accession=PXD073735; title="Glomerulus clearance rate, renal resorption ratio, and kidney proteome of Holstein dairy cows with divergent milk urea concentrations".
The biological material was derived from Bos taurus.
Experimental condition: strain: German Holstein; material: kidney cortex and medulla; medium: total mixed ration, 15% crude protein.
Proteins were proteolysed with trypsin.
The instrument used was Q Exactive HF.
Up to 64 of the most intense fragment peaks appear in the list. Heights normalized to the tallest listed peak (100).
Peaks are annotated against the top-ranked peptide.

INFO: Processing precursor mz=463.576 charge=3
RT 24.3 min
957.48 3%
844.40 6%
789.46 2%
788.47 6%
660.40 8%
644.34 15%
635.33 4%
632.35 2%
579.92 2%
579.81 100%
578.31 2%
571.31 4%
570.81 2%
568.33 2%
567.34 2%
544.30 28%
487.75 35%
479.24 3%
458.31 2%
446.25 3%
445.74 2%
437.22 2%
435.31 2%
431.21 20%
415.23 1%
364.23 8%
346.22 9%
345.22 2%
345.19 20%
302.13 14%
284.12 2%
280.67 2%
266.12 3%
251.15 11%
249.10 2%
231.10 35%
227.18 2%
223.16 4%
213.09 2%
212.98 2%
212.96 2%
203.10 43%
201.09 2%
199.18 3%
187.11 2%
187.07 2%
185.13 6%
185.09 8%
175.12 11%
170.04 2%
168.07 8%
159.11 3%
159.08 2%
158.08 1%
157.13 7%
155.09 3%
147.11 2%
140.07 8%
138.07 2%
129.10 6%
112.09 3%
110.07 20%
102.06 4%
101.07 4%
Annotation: y1 +R (175.12) | y4^2+ +QTR (280.67) | y5^2+ +E (345.19) | y7^2+ +GD (431.21) | y8^2+ +L (487.75) | y9^2+ +L (544.30) | y10^2+ +A (579.81) | y11^2+ +E (644.34) | b2 +TE (231.10) | b3 +A (302.13) | y7-NH3 (844.40) | y8-NH3 (957.48) | y8-NH3^2+ (479.24) | y10-H2O^2+ (570.81) | y11-H2O^2+ (635.33) | b2-H2O (213.09) | b3-H2O (284.12) | a2 (203.10) | int(AL-CO) (157.13) | int(AL) (185.13) | int(LL-CO) (199.18) | int(EA) (201.09) | int(LL) (227.18) | Q immonium (101.07) | E immonium (102.06) | R-NH3 immonium (112.09)
Peptide: TEALLGDEQTRR, 99%
Chemical formula: C56H97N19O22 | Intensity explained: 71% | Cleavages seen: 8 of 11 | Stretches of unproven order: G6-D7, Q9-R11